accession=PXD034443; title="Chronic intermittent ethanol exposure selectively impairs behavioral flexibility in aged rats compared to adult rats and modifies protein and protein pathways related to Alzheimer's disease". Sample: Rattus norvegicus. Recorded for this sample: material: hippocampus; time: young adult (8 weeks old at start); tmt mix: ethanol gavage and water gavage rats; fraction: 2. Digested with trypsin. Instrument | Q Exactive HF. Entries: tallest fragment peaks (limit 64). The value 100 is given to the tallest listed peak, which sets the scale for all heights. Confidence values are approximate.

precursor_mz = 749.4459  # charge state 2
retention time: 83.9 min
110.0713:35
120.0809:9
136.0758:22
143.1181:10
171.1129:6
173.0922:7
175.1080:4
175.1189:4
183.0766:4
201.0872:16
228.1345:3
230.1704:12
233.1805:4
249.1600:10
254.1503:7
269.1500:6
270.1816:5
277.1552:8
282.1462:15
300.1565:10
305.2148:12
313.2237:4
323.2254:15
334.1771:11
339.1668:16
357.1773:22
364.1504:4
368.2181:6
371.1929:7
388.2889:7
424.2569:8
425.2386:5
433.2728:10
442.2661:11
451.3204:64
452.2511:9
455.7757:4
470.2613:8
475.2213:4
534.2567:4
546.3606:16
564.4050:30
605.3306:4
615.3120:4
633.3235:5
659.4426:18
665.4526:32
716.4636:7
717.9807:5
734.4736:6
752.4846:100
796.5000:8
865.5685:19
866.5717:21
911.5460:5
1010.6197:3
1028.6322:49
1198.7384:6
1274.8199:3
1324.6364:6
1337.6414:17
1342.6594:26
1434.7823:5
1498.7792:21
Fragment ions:
451.3204 y(1) +K(+304.21)
564.4050 y(2) +L
665.4526 y(3) +T
752.4846 y(4) +S
865.5685 y(5) +I
1028.6322 y(6) +Y
1198.7384 y(8) +GI
201.0872 b(2) +EA
300.1565 b(3) +V
357.1773 b(4) +G
470.2613 b(5) +I
633.3235 b(6) +Y
734.4736 y(4)-H2O
1010.6197 y(6)-H2O
183.0766 b(2)-H2O
282.1462 b(3)-H2O
339.1668 b(4)-H2O
452.2511 b(5)-H2O
615.3120 b(6)-H2O
173.0922 a(2)
442.2661 a(5)
605.3306 a(6)
143.1181 internal AV-CO
171.1129 internal AV
228.1345 internal AVG
249.1600 internal IY-CO
270.1816 internal VGI
277.1552 internal IY
334.1771 internal GIY
136.0758 imm(Y)
305.2148 tag ion
866.5717 y(5) iso1
Sequence: EAVGIYISTLK(+304.21), 0.99
Elemental formula: C63[13C]7H117N13[15N]2O20; Mass error: -0.2 ppm; Bonds covered: 9 of 10; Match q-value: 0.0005; Observed mass: 1496.877 Da; Order not shown by the fragments: E1-A2